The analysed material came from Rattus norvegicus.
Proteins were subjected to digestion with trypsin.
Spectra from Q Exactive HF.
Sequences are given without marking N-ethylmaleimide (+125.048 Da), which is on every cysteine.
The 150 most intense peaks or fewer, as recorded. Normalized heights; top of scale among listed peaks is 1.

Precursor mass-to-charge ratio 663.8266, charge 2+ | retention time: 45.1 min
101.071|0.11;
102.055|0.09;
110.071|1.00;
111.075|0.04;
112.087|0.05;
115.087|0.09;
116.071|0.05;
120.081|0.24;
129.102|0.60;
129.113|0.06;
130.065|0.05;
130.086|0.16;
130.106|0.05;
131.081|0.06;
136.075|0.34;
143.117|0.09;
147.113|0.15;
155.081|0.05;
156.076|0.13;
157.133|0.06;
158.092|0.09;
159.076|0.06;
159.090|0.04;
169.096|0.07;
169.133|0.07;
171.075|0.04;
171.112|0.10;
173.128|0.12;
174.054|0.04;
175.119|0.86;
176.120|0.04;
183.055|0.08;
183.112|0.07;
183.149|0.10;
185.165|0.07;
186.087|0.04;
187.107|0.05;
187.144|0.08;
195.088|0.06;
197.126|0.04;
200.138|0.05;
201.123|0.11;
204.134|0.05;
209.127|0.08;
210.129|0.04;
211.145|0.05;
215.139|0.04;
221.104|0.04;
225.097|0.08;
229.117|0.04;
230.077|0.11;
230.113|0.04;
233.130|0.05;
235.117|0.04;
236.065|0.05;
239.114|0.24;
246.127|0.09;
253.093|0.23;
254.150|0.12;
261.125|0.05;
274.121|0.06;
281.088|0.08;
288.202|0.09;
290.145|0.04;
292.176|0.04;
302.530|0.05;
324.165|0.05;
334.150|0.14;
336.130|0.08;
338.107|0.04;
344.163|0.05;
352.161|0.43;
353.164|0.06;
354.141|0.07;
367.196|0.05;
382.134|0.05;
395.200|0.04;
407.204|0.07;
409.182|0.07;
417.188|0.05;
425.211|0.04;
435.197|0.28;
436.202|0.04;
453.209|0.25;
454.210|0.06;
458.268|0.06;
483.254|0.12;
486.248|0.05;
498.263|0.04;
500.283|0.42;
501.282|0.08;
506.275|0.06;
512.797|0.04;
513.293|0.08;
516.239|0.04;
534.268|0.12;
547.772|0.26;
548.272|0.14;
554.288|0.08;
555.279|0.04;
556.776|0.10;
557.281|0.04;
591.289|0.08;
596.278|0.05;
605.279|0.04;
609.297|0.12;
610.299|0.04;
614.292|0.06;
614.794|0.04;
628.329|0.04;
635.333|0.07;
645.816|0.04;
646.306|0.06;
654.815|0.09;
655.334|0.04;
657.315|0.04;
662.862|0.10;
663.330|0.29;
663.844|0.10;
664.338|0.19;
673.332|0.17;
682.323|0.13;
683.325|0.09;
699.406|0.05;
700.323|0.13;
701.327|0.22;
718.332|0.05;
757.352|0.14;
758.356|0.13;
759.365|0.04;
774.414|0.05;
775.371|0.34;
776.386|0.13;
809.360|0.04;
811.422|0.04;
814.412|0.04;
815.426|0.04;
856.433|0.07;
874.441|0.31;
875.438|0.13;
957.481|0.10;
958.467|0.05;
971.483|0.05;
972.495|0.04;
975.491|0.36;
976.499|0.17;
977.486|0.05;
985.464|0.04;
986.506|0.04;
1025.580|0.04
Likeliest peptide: VDHTVGW(+31.99)PLDR
Certainty: 90%
Mods: dioxidation on W7; Calculated mass: 1325.6364 Da; Precursor mass error: +1.7 ppm; Bonds covered: 9 of 10; Taxon: Rattus norvegicus; Measured neutral mass: 1325.639 Da; Stretches of unproven order: P8-L9
Fragment annotation: 175.119 -> y1, 290.145 -> y2, 500.283 -> y4, 775.371 -> y6, 874.441 -> y7, 975.491 -> y8, 556.776 -> y9(2+), 614.292 -> y10(2+), 352.161 -> b3, 453.209 -> b4, 609.297 -> b6, 158.092 -> y1-NH3, 483.254 -> y4-NH3, 701.327 -> y5-NH3, 856.433 -> y7-H2O, 957.481 -> y8-H2O, 958.467 -> y8-NH3, 547.772 -> y9-H2O(2+), 605.279 -> y10-H2O(2+), 334.150 -> b3-H2O, 435.197 -> b4-H2O, 534.268 -> b5-H2O, 591.289 -> b6-H2O, 809.360 -> b7-H2O, 187.107 -> a2, 324.165 -> a3, 425.211 -> a4, 654.815 -> p-H2O(2+), 173.128 -> internal-TV-CO, 183.112 -> internal-TV-H2O, 183.149 -> internal-PL-CO, 201.123 -> internal-TV, 211.145 -> internal-PL, 221.104 -> internal-HT-H2O, 225.097 -> internal-DH-CO, 229.117 -> internal-LD, 239.114 -> internal-HT, 253.093 -> internal-DH, 336.130 -> internal-DHT-H2O, 354.141 -> internal-DHT, 395.200 -> internal-HTVG, 110.071 -> imm. H, 112.087 -> imm. R-NH3, 129.113 -> imm. R, 159.090 -> imm. W, 111.075 -> imm. H isotope, 176.120 -> y1 isotope, 353.164 -> b3 isotope, 436.202 -> b4-H2O isotope, 454.210 -> b4 isotope, 501.282 -> y4 isotope, 548.272 -> y9-H2O(2+) isotope, 557.281 -> y9(2+) isotope, 610.299 -> b6 isotope, 614.794 -> y10(2+) isotope, 875.438 -> y7 isotope, 976.499 -> y8 isotope